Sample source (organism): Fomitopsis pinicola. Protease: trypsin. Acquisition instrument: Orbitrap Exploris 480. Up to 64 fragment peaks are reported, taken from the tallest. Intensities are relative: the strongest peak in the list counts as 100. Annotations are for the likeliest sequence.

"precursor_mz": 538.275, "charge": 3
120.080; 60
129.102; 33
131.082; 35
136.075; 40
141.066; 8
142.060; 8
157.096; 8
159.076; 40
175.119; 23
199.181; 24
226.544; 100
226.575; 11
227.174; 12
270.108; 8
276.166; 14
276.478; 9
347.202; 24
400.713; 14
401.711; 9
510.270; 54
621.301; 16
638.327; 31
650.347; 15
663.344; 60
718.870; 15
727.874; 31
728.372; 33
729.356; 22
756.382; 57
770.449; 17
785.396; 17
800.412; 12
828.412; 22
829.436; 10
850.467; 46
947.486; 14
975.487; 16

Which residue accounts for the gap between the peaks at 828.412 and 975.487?
The separation is 147.075, consistent with phenylalanine (F) at residue mass 147.068.

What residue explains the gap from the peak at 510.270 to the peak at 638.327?
The gap is 128.057, which matches glutamine (Q), residue mass 128.059.

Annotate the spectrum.
y1+ 175.119, y2+ 276.166, y3+ 347.202, y4+ 510.270, y5+ 638.327, y6+ 785.396, y11++ 663.344, y12++ 727.874, y13++ 756.382, b2+ 159.076, b7+ 729.356, b8+ 828.412, b9+ 975.487, y5-NH3+ 621.301, y12-H2O++ 718.870, b2-H2O+ 141.066, b3-H2O+ 270.108, a2+ 131.082, internal-GV-CO 129.102, internal-GV 157.096, immonium F 120.080, immonium Y 136.075, y12++ 13C 728.372

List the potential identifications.
1. TGEGVREVFQYATR, confident

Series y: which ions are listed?
y1, y2, y3, y4, y5, y6, y11, y12 and y13.